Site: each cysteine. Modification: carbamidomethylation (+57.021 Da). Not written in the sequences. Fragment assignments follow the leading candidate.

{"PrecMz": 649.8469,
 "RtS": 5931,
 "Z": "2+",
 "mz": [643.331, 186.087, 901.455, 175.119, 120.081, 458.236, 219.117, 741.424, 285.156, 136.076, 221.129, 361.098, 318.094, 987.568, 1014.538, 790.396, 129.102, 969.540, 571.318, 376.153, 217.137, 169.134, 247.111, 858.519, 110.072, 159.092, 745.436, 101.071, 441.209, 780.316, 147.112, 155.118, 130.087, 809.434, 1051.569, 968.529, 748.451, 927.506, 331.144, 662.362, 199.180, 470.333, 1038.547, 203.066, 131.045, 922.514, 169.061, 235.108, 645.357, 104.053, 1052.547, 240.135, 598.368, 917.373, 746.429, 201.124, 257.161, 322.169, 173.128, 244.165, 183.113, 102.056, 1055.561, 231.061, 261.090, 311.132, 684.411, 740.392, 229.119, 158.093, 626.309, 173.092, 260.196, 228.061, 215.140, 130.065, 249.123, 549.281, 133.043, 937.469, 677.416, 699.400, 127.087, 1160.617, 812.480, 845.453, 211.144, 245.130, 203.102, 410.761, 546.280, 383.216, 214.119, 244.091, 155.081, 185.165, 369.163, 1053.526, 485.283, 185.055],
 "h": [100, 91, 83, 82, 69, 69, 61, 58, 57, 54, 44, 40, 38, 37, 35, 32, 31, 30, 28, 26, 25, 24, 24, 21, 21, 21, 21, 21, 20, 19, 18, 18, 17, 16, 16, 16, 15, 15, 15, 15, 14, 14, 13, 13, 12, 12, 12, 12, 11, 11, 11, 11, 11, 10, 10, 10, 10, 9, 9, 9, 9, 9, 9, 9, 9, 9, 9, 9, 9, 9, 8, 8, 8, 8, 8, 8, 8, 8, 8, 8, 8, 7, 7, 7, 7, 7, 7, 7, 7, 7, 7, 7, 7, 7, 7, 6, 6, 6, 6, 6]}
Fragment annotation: y1 175.12, y4 458.24, y5 571.32, y6 684.41, y7 741.42, y8 901.46, y9 1014.54, b2 186.09, b3 285.16, y4-NH3 441.21, b2-NH3 169.06, a2 158.09, a3 257.16, internal LCG 331.14, imm(C(cam)) 133.04
Possible sequences:
  ANVLCGLIPADR	99%
Modified residues: only the fixed ones
Calculated mass: 1297.6813 Da
Matched intensity: 30%
Order not fixed by the main ion series: A1-N2, P9-D11

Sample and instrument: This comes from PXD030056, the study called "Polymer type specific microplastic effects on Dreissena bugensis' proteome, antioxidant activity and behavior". The biological source of the sample is Dreissena rostriformis bugensis. The sample: material: digestive gland. Digestion protease: trypsin. Instrument: Q Exactive HF-X.